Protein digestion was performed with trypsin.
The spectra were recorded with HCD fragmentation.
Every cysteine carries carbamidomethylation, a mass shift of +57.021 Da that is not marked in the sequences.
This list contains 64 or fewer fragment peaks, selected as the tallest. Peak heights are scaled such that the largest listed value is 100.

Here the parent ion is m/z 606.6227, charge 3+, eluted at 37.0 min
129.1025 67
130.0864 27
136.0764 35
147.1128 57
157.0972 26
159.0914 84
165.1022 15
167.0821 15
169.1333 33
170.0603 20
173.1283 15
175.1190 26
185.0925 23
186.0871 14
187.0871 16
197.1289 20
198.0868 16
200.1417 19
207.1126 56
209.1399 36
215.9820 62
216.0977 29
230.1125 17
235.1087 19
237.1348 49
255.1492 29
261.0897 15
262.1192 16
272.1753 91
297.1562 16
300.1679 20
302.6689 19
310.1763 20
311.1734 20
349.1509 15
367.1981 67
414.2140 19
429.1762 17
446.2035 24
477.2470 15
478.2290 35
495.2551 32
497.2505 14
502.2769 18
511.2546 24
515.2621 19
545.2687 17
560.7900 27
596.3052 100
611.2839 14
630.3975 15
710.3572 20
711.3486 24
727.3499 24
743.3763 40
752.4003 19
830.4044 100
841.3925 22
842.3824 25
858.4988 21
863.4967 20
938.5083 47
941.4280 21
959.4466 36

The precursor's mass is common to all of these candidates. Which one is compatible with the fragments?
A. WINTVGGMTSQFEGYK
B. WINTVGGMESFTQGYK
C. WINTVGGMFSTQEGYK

WINTVGGMESFTQGYK, candidate B. Matched b and y ions per candidate: 7 for A, 11 for B and 7 for C.

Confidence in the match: very high
Peak annotations: y1-18 (129.1025) | y1-17 (130.0864) | imm Y (136.0764) | y1 (147.1128) | VG internal (157.0972) | imm W (159.0914) | QG internal (186.0871) | NT-18 internal (198.0868) | SF-28 internal (207.1126) | NT internal (216.0977) | TQ internal (230.1125) | SF internal (235.1087) | ME internal (261.0897) | a2 (272.1753) | b2 (300.1679) | y2 (310.1763) | QGY internal (349.1509) | y3 (367.1981) | b3 (414.2140) | y4-18 (477.2470) | y4-17 (478.2290) | y4 (495.2551) | b4-18 (497.2505) | b4 (515.2621) | y5 (596.3052) | b7-18 (710.3572) | b7-17 (711.3486) | y6 (743.3763) | y7 (830.4044) | b8-17 (842.3824) | y8-18 (941.4280) | y8 (959.4466)